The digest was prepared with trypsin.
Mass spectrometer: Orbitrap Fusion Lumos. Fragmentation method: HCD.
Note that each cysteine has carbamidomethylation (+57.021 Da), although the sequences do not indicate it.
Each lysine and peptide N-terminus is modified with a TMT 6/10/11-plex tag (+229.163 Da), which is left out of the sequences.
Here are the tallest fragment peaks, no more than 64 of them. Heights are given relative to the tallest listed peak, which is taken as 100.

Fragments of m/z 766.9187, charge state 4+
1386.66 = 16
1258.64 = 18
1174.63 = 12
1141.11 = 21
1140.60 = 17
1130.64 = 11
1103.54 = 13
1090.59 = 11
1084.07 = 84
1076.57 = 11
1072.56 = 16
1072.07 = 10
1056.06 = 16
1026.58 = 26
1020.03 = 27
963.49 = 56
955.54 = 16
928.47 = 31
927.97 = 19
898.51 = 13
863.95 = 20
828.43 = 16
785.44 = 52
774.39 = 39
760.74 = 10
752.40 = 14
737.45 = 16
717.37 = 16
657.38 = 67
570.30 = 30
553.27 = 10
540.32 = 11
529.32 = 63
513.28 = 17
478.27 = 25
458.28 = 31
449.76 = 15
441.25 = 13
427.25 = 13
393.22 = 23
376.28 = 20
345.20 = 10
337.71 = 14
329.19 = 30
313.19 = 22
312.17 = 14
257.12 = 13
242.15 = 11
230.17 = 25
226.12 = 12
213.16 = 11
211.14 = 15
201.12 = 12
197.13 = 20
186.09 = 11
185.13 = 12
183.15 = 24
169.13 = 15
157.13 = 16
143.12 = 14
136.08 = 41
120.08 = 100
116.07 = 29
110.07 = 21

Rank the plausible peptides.
DIAQQLGAIAQALRPADESLGFGPSPGR - 0.99

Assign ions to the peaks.
y3 (329.19), y5 (513.28), y6 (570.30), y7 (717.37), y8 (774.39), y11 (1103.54), y14 (1386.66), y16 2+ (828.43), y17 2+ (863.95), y18 2+ (927.97), y19 2+ (963.49), y20 2+ (1020.03), y22 2+ (1084.07), y23 2+ (1140.60), y23 3+ (760.74), b1 (345.20), b2 (458.28), b3 (529.32), b4 (657.38), b5 (785.44), b6 (898.51), b7 (955.54), b8 (1026.58), b21 2+ (1174.63), y3-NH3 (312.17), y6-NH3 (553.27), int(IA-CO) (157.13), int(IA) (185.13), int(SL) (201.12), int(QL) (242.15), int(QQ) (257.12), int(IAQ) (313.19), int(IAQQ) (441.25), immonium F (120.08), tag ion (230.17), y18 2+ 13C (928.47), y23 2+ 13C (1141.11)

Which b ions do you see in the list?
b1, b2, b3, b4, b5, b6, b7, b8 and b21.

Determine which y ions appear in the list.
y3, y5, y6, y7, y8, y11, y14, y16, y17, y18, y19, y20, y22 and y23.

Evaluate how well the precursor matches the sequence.
The m/z should be 766.9149 in theory, so the error is +5.0 ppm.